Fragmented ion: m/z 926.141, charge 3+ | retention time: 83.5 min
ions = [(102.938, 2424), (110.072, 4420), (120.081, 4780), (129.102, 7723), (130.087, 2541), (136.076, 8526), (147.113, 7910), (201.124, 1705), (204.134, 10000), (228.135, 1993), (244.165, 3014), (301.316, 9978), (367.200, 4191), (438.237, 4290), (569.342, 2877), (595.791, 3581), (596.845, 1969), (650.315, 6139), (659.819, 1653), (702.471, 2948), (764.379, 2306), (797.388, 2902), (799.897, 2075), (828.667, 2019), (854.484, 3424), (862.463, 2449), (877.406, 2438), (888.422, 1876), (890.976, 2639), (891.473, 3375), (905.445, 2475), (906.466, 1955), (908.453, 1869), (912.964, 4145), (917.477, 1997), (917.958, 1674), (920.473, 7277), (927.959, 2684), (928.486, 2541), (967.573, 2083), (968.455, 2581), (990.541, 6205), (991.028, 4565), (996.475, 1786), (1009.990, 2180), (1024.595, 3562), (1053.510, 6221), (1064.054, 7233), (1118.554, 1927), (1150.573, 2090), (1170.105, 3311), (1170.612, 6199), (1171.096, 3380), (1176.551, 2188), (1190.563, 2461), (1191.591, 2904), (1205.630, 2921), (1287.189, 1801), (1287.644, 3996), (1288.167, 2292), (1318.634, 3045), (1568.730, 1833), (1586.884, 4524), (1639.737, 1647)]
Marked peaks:
ion	m/z
y1 +K	147.113
y2 +G	204.134
y3 +Y	367.200
y4 +A	438.237
y6 +PD	650.315
y7 +F	797.388
y9 +AQ	996.475
y10 +G	1053.510
y11 +H	1190.563
y11^2	595.791
y13 +GA	1318.634
y13^2	659.819
y15 +SY	1568.730
y16 +A	1639.737
y18^2 +GL	905.445
b10	854.484
b11 +L	967.573
b12 +G	1024.595
b13^2 +L	569.342
b18	1586.884
b19^2 +H	862.463
b20^2 +G	890.976
b22^2 +AQ	990.541
b23^2 +F	1064.054
b25^2 +PD	1170.105
b26^2 +A	1205.630
y1-18	129.102
y1-17	130.087
b21-18^2	917.477
p-17^3	920.473
internal-LS	201.124
immonium H	110.072
immonium F	120.081
immonium Y	136.076
b20^2 iso1	891.473
b25^2 iso1	1170.612
Assignment: RLGALSGAGALGLASYGAHGAQFPDAYGK
Assignment confidence: confident
Mods: none
Calculated mass: 2775.4093 Da
Intensity explained: 66%
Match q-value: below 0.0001
Protein match: Transmembrane protein 256 (Tmem256, Q5F285)
Organism: Mus musculus

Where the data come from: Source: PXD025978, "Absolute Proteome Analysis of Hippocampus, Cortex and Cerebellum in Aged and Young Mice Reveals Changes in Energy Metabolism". Sample: Mus musculus. Sample details: strain: C57BL/10J; extract: SDS lysate, MED FASP LysC and trypsin digest. Digestion was done with trypsin. Peptides were fragmented with HCD and the spectra were recorded on Q Exactive HF.